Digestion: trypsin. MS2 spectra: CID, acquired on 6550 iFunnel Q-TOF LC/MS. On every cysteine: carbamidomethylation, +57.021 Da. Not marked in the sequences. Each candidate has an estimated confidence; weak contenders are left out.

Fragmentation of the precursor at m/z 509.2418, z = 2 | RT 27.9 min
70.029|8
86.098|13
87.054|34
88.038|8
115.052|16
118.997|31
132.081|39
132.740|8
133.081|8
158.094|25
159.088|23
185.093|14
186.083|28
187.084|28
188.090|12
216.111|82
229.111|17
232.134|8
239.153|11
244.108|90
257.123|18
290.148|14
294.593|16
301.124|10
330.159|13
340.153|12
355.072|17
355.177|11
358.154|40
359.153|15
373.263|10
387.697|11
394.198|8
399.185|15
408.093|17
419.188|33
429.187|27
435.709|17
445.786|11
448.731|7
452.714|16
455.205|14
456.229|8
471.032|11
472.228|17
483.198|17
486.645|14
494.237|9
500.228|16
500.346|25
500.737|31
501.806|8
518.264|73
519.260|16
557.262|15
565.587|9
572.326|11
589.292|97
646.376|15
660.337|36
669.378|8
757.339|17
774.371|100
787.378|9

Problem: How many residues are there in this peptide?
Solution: It has 9 residues.

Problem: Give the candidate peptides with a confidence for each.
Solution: GWNAAVEDR, probability 99%

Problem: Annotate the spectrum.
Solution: 87.054 -> immonium N; 158.094 -> y1-NH3+; 216.111 -> a2+; 244.108 -> b2+; 290.148 -> y2+; 330.159 -> a3+; 358.154 -> b3+; 387.697 -> y7++; 419.188 -> y3+; 429.187 -> b4+; 472.228 -> y8-NH3++; 483.198 -> b5-NH3+; 500.228 -> b5+; 500.737 -> precursor-NH3++; 518.264 -> y4+; 589.292 -> y5+; 660.337 -> y6+; 757.339 -> y7-NH3+; 774.371 -> y7+